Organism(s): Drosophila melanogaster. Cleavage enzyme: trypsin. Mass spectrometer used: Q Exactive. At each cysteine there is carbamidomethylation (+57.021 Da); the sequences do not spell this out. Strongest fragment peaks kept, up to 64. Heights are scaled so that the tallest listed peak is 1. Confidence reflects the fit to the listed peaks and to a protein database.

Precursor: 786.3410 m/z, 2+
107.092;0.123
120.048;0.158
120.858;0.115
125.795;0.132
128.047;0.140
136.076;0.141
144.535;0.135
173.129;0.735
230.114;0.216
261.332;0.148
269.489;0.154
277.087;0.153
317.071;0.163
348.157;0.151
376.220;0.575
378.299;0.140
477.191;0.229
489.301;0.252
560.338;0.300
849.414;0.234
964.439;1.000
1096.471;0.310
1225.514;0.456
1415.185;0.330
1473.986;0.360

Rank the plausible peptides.
SLM(+15.99)EMDCEALTQK (prob. 0.98)

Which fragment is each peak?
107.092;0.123 unassigned
120.048;0.158 unassigned
120.858;0.115 unassigned
125.795;0.132 unassigned
128.047;0.140 unassigned
136.076;0.141 unassigned
144.535;0.135 unassigned
173.129;0.735 a2
230.114;0.216 internal TQ
261.332;0.148 unassigned
269.489;0.154 unassigned
277.087;0.153 internal M(+15.99)E
317.071;0.163 unassigned
348.157;0.151 b3
376.220;0.575 y3
378.299;0.140 unassigned
477.191;0.229 unassigned
489.301;0.252 y4
560.338;0.300 y5
849.414;0.234 y7
964.439;1.000 y8
1096.471;0.310 unassigned
1225.514;0.456 unassigned
1415.185;0.330 unassigned
1473.986;0.360 unassigned

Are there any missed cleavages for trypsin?
No site was missed.

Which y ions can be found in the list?
y3, y4, y5, y7 and y8.